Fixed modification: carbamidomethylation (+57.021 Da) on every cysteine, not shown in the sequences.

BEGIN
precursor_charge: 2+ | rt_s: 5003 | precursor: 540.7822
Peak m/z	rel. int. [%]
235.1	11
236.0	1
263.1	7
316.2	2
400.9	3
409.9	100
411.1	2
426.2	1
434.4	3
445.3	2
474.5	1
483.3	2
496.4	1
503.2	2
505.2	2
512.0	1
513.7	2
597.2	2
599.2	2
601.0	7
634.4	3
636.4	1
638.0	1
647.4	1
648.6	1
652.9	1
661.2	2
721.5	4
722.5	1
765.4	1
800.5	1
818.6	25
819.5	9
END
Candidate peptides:
#1 DFPSLSSISK: 99%
Formula: C48H77N11O17; Calculated mass: 1079.5499 Da; Backbone bonds with an ion: 4 of 9; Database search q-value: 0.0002; Taxon: Schizosaccharomyces pombe; Observed mass: 1079.550 Da; Residues the ladder does not order: D1-F2, L5-S6, S7-K10
What each peak is: y4 at 434.4; y6 at 634.4; y7 at 721.5; y8 at 818.6; y8^2+ at 409.9; b2 at 263.1; y8-H2O^2+ at 400.9; a2 at 235.1; y7 13C at 722.5; y8 13C at 819.5

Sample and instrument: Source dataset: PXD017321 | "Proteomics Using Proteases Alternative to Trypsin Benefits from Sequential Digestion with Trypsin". organism=Schizosaccharomyces pombe OY26. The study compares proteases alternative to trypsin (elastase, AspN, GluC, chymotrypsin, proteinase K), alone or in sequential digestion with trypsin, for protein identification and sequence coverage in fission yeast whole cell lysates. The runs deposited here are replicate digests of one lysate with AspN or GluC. Sample conditions: strain: oy26; material: whole cell lysate; extract: in-gel digest with AspN. The enzyme used for digestion was Asp-N. Instrument and fragmentation method: LTQ Orbitrap Elite, CID. The fragment scans are low resolution (about ±0.5 m/z).